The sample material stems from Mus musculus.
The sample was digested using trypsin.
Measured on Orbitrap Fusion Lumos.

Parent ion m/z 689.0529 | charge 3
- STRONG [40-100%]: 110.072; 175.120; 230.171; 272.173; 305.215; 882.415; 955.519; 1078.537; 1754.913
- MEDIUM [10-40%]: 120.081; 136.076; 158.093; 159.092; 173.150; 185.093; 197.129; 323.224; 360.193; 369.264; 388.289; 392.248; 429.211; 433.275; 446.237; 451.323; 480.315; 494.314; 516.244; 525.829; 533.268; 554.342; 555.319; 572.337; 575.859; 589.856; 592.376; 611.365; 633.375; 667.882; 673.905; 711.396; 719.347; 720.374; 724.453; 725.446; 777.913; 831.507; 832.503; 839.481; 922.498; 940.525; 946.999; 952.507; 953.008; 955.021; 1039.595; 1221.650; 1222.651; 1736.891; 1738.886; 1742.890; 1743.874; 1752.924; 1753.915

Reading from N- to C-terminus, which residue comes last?
Residue: arginine (R).

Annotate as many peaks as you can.
y1 (175.120), y4 (446.237), y5 (533.268), y6 (719.347), y7 (882.415), y9 (1078.537), b1 (392.248), b2 (555.319), b3^2 (494.314), b5^2 (592.376), b6^2 (673.905), y1-NH3 (158.093), y4-NH3 (429.211), y5-NH3 (516.244), internal PVY (360.193), immonium Y (136.076), immonium W (159.092), tag ion (305.215)

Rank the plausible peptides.
[TMTpro]-SYK[TMTpro]PVYWSPSSR
Conf.: 99%
Lower-ranked matches: nothing close